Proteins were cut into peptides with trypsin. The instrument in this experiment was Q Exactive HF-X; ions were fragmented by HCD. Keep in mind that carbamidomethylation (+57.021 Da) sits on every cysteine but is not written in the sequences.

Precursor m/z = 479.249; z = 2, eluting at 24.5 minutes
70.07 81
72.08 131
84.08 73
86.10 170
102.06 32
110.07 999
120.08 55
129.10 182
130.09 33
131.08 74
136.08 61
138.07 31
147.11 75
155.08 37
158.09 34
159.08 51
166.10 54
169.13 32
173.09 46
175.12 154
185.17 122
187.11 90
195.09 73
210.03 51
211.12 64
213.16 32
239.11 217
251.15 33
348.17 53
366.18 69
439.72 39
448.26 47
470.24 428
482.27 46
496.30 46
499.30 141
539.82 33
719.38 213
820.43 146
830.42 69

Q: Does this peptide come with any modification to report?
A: No, none.

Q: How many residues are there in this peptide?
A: Peptide length = 9 residues.

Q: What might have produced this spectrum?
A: HTGYPGGLR, confident

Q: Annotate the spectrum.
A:
* 110.07 = H immonium
* 470.24 = parent-H2O^2
* 239.11 = b_2
* 719.38 = y_7
* 86.10 = L/I immonium
* 175.12 = y_1
* 820.43 = y_8
* 499.30 = y_5
* 70.07 = P immonium
* 131.08 = TG-CO internal
* 211.12 = a_2
* 136.08 = Y immonium
* 159.08 = TG internal
* 482.27 = y_5-NH3
* 155.08 = PG internal
* 158.09 = y_1-NH3

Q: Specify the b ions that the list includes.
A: b2.

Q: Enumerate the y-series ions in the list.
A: y1, y5, y7 and y8.